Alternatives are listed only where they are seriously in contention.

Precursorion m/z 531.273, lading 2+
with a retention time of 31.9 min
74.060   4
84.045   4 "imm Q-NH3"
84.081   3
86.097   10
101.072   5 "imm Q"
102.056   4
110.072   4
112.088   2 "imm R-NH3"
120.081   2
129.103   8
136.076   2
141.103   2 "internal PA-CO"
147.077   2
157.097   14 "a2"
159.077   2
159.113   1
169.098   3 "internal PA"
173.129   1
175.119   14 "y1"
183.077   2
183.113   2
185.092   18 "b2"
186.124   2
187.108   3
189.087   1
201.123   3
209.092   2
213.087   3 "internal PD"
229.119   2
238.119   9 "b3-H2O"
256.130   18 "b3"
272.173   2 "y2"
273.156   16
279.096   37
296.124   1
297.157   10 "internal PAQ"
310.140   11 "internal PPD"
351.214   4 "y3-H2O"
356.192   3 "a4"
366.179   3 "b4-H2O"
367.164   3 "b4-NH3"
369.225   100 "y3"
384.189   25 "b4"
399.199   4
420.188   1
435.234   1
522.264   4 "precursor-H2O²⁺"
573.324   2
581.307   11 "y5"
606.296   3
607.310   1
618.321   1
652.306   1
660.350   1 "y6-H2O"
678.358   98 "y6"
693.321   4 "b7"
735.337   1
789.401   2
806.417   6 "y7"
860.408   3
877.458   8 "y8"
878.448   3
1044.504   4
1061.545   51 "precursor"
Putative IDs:
  SPAQPPDPPR [confident, 99%]
Chemical formula: C46H72N14O15 | Calculated monoisotopic mass: 1060.5302 Da | Bonds covered: 7 of 9 | Source protein: LRRN4 C-terminal-like protein (LRRN4CL, Q8ND94) | Protein's organism: Homo sapiens | Order not shown by the fragments: S1-P2, P6-D7

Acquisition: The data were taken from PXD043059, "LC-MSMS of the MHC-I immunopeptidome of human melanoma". This sample is of Homo sapiens origin. Experimental condition: extract: MHC class I immunoprecipitated peptides. Keep in mind that nobody digested this sample with a protease before measuring it. Data were collected on orbitrap.